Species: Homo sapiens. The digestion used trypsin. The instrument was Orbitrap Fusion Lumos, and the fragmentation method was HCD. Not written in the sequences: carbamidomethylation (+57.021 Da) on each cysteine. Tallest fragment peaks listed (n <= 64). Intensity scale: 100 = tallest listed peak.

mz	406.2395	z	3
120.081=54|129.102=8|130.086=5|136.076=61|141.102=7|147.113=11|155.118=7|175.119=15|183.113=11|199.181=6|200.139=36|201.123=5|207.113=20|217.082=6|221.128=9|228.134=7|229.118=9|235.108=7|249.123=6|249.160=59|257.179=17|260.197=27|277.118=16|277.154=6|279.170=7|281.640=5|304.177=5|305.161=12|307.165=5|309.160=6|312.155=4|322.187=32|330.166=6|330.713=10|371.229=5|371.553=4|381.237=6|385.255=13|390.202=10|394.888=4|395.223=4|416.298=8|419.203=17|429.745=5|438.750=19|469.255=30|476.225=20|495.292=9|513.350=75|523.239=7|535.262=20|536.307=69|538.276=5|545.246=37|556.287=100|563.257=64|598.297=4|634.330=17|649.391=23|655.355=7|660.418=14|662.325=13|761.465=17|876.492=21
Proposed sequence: NLIDTFPLRK - 99%
Modifications: none
Calculated monoisotopic mass: 1215.6976 Da
Precursor error: -0.7 ppm
Matched intensity: 29%
Bonds covered: 7 of 9
From protein: Sushi repeat-containing protein SRPX (SRPX, P78539)
Position in protein: 440-449
Protein's organism: Homo sapiens
Neutral mass: 1215.697 Da
Termini: one end was not made by the enzyme
Order taken from the database: N1-L2, L8-R9
Fragment matches: {"y4": 513.350, "immonium F": 120.081, "a2": 200.139, "y7": 876.492, "y7++": 438.750, "y4++": 257.179, "y6": 761.465, "y5": 660.418, "y1": 147.113, "y5++": 330.713, "y8++": 495.292, "y1-H2O": 129.102, "y3": 416.298, "b2": 228.134, "y6++": 381.237, "internal-IDT": 330.166, "y1-NH3": 130.086, "y7-H2O++": 429.745, "internal-IDT-H2O": 312.155}